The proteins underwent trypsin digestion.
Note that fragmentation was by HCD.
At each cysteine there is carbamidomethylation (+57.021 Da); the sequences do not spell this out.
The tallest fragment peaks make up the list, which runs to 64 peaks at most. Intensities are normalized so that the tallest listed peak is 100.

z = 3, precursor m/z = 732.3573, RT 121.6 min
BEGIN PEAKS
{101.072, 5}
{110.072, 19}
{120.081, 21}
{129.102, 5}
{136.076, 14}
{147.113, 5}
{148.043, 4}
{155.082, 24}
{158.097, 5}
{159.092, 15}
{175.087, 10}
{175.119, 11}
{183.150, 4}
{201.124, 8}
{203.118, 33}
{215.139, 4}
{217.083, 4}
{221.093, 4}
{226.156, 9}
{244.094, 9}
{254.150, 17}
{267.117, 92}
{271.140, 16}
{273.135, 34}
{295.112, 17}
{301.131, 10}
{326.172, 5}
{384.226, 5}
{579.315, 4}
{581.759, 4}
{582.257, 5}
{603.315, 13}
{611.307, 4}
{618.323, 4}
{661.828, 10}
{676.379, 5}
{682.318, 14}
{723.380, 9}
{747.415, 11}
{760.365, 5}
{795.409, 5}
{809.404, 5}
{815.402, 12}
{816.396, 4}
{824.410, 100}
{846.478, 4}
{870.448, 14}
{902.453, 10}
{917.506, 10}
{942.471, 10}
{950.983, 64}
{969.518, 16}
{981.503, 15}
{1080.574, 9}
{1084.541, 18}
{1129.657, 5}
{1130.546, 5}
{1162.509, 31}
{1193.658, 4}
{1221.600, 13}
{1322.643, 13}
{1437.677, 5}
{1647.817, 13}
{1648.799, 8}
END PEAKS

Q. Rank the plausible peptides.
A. M[Oxidation]FPGVPLDTHDVFQYREK
Probability: 99%

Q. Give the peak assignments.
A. Imm-Q 101.072, Imm-H 110.072, Imm-F 120.081, y_1-H2O 129.102, Imm-Y 136.076, y_1 147.113, internal PG 155.082, internal DT 217.083, internal PGV 254.150, a_2 267.117, b_2 295.112, internal PLD 326.172, internal PGVPLD 579.315, y_9++ 611.307, y_10++ 661.828, y_5 723.380, y_13-H2O++ 815.402, y_13++ 824.410, y_6 870.448, y_15++ 902.453, y_16-NH3++ 942.471, y_16++ 950.983, y_7 969.518, y_8 1084.541, y_9 1221.600, y_10 1322.643, y_11 1437.677, y_13 1647.817